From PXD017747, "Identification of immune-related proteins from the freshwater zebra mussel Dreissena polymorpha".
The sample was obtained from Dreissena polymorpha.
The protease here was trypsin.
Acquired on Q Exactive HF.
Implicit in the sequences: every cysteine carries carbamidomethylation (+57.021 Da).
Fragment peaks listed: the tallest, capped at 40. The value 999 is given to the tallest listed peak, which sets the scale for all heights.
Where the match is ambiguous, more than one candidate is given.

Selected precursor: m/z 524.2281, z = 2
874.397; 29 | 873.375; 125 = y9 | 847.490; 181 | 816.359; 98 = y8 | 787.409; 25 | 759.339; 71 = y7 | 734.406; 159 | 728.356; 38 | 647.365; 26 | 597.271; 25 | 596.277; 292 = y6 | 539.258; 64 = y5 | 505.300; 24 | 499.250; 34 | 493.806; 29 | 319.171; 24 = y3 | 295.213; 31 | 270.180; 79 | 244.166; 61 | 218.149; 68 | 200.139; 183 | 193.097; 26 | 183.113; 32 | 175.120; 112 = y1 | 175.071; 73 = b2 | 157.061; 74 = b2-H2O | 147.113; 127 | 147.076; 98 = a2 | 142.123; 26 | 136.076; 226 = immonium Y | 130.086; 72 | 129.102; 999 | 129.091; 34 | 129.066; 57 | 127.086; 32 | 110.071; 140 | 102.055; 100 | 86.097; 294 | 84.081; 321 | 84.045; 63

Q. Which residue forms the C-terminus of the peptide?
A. Arginine, i.e. R.

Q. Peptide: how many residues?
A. Peptide length = 11 residues.

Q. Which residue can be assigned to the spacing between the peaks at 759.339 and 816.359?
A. Gap of 57.020 observed, consistent with residue mass 57.021 for glycine (G).

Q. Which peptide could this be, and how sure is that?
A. SSGGYGGYSGR
Estimated confidence: near certain

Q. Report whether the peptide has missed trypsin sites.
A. Missed cleavages: none.

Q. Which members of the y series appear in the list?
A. y1, y3, y5, y6, y7, y8 and y9.